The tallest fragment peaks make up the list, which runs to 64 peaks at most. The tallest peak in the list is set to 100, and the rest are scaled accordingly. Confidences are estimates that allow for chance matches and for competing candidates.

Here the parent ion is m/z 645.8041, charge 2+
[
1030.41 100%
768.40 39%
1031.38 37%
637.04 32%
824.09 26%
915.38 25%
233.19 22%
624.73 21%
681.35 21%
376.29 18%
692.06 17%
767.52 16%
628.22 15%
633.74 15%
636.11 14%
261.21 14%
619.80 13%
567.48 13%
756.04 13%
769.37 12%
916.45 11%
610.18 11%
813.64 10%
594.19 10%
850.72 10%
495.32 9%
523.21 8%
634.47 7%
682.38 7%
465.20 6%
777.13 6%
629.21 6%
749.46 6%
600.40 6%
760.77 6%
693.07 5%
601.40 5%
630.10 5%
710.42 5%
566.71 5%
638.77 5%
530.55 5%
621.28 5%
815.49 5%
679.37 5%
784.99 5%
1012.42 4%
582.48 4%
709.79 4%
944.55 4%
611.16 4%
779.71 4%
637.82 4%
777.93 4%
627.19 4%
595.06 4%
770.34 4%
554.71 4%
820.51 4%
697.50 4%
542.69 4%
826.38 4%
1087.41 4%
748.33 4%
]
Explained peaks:
465.20 y4
594.19 y5
681.35 y6
768.40 y7
915.38 y8
1030.41 y9
261.21 b2
376.29 b3
523.21 b4
610.18 b5
697.50 b6
826.38 b7
1087.41 b9
1012.42 y9-18
679.37 b6-18
233.19 a2
495.32 a4
637.04 parent-18^2
595.06 y5 13C
611.16 b5 13C
682.38 y6 13C
769.37 y7 13C
916.45 y8 13C
1031.38 y9 13C
Candidate peptides:
  FIDFSSENFGK (99%)
Mods: none | Formula: C60H83N13O19 | Calculated monoisotopic mass: 1289.5928 Da | Precursor error: +0.6 ppm | Cleavages seen: 7 of 10 | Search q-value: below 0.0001 | Precursor neutral mass: 1289.594 Da

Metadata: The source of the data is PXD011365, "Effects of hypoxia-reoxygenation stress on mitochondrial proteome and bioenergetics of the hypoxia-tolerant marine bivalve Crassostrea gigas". The biological material was derived from Magallana gigas. Sample conditions: material: gill mitochondria; extract: phosphoprotein-enriched mitochondrial proteins. Protease for the digest: trypsin. Fragment tolerance: 0.5 m/z.